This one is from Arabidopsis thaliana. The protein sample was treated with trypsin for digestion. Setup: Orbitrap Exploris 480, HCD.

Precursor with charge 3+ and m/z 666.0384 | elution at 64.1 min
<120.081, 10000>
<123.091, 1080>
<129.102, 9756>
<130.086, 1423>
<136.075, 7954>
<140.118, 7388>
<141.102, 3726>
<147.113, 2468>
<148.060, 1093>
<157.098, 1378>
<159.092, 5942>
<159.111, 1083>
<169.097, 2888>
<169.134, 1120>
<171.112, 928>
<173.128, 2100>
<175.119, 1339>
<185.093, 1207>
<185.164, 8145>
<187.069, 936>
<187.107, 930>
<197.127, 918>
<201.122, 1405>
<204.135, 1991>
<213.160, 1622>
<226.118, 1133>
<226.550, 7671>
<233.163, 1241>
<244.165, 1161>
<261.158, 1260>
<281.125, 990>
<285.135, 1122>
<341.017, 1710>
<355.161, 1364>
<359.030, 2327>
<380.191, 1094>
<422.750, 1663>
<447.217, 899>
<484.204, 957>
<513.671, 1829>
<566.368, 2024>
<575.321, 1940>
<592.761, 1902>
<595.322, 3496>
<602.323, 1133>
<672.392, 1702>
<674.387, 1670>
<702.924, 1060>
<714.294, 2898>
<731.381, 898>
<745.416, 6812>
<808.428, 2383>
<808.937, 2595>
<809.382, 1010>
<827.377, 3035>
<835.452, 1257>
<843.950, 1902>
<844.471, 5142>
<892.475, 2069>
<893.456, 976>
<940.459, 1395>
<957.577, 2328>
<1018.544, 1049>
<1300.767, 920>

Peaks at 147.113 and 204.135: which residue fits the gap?
The residue matching the gap of 57.022 is glycine (G), residue mass 57.021.

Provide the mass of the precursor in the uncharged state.
Mass (neutral) 1995.093 Da, computed as (m/z − 1.00728) × 3.

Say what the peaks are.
{"y(1)-H2O": 129.10, "y(1)-NH3": 130.09, "y(1)": 147.11, "a(2)": 185.16, "y(2)-NH3": 187.11, "y(2)": 204.14, "b(2)": 213.16, "internal PAG": 226.12, "internal PAGE": 355.16, "y(8)++": 422.75, "y(4)": 447.22, "internal PAGEE": 484.20, "y(5)": 575.32, "y(17)+++": 595.32, "y(7)": 745.42, "y(15)++": 808.43, "y(15)++ 13C": 808.94, "y(16)-NH3++": 835.45, "y(16)++": 843.95, "y(17)++": 892.48, "y(9)": 957.58, "y(12)": 1300.77}

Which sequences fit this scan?
1. LVPAGEETELLVGLKNEGK - firm, 99%